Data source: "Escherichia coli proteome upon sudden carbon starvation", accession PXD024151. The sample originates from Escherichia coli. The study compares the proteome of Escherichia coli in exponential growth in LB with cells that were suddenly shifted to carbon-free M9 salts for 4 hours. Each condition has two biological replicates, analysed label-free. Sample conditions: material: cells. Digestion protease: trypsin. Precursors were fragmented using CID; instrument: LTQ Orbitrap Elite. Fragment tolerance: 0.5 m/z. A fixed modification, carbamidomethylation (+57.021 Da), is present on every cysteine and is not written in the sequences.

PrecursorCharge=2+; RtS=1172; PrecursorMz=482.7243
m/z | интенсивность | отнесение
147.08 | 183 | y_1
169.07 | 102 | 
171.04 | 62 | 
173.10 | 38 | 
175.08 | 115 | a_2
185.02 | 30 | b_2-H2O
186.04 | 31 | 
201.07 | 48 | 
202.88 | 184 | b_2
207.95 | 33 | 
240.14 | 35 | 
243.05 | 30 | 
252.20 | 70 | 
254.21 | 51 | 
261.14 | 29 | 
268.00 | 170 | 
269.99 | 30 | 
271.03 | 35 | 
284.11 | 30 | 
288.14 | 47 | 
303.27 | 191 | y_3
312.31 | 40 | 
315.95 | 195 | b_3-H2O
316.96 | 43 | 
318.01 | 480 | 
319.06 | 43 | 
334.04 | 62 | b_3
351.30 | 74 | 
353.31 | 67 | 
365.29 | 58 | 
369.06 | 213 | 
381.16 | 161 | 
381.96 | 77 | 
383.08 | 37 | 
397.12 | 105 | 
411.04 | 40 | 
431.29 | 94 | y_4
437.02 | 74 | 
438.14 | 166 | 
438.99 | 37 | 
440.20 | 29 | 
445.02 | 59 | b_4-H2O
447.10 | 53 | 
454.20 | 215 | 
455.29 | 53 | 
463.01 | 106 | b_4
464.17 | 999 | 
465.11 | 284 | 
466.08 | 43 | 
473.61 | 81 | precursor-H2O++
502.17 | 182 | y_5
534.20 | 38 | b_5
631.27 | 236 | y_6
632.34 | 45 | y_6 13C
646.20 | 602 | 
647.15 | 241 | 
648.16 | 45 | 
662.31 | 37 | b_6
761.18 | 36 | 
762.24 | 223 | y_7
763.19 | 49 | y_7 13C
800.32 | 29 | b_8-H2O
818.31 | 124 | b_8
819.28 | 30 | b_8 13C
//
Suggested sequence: DSMEAQGVK
Estimated probability: 0.90
Mods: none; Calculated monoisotopic mass: 963.4331 Da; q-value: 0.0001; Organism: Escherichia coli